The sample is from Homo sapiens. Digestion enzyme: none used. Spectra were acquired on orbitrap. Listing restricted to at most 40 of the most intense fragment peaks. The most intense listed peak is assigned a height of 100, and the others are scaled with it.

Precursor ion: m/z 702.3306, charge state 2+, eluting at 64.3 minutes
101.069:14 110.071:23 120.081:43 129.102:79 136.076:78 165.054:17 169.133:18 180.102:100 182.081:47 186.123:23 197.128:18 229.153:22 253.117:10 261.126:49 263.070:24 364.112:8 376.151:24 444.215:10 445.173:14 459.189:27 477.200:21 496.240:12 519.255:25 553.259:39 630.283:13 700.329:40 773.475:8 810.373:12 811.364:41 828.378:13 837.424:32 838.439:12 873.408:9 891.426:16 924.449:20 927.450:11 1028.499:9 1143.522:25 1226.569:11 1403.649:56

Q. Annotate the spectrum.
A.
182.08	y1
253.12	y2
496.24	y4
553.26	y5
700.33	y6
828.38	y7
927.45	y8
1028.50	y9
1143.52	y10
261.13	b2
376.15	b3
477.20	b4
810.37	y7-18
811.36	y7-17
1226.57	y11-64
197.13	b2-64
459.19	b4-18
1403.65	precursor
186.12	internal GK
263.07	internal M[+15.9949]D
101.07	imm. Q
120.08	imm. F
136.08	imm. Y

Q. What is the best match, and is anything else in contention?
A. IM[+15.9949]DTVQFGKDAY (0.99)

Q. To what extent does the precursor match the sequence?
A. Theoretical m/z = 702.3292, thus error = +2.0 ppm.

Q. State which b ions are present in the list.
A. b2, b3 and b4.